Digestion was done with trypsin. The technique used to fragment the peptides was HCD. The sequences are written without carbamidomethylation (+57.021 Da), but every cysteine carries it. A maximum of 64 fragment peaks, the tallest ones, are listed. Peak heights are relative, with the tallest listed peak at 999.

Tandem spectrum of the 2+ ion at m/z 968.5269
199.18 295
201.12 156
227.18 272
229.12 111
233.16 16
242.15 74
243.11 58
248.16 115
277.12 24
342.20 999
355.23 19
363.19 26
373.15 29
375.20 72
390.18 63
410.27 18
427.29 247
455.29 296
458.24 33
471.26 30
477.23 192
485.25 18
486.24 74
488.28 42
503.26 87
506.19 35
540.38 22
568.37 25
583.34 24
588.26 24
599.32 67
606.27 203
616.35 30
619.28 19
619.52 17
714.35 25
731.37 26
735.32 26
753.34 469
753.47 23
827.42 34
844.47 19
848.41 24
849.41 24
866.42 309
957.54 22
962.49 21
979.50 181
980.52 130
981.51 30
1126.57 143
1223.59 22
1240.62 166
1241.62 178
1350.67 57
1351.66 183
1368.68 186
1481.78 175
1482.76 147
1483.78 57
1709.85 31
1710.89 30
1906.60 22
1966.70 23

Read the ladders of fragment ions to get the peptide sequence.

The precursor, m/z 968.5269 with charge state 2+, has neutral mass 1935.039 Da.

For the y series, read from the C-terminus and start from water plus a proton (19.018):
y2 248.16: +229.14 = possibly K + T (order not shown)
y3 363.19: +115.03 = D
y4 477.23: +114.04 = N
y5 606.27: +129.04 = E
y6 753.34: +147.07 = F
y7 866.42: +113.08 = L/I
y8 979.50: +113.08 = L/I
y9 1126.57: +147.07 = F
y10 1240.62: +114.05 = N
y11 1368.68: +128.06 = Q
What is left from the last y ion to MH+: 567.37 = unidentified residues

Beginning at a proton (1.007), read the b ions from the N-terminus:
b2 227.18: +226.17 = possibly L/I + L/I
b3 342.20: +115.02 = D
b4 455.29: +113.09 = L/I
b5 568.37: +113.08 = L/I
b ion 957.54: +389.17 = unidentified residues

Partial sequence: {226.17}DLLQNFLLFEND{229.14}. Any L could be I.

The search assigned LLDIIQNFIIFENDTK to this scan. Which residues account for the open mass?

LL weighs 226.168, for the gap of 226.17.
TK weighs 229.143, for the gap of 229.14.
Total: 1935.035 Da calculated, 1935.039 Da from the precursor.

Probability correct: 0.99
Ions assigned: 248.16 is y2, 363.19 is y3, 477.23 is y4, 606.27 is y5, 753.34 is y6, 866.42 is y7, 979.50 is y8, 1126.57 is y9, 1240.62 is y10, 1368.68 is y11, 227.18 is b2, 342.20 is b3, 455.29 is b4, 568.37 is b5, 957.54 is b8, 588.26 is y5-H2O, 735.32 is y6-H2O, 848.41 is y7-H2O, 1223.59 is y10-NH3, 1350.67 is y11-H2O, 1351.66 is y11-NH3, 199.18 is a2, 427.29 is a4, 201.12 is int. LD-CO, 229.12 is int. LD, 242.15 is int. IQ, 243.11 is int. QN, 277.12 is int. FE, 355.23 is int. IIQ, 375.20 is int. NFI, 390.18 is int. QNF, 488.28 is int. NFII, 503.26 is int. IQNF, 506.19 is int. FEND, 849.41 is y7-H2O iso1, 1241.62 is y10 iso1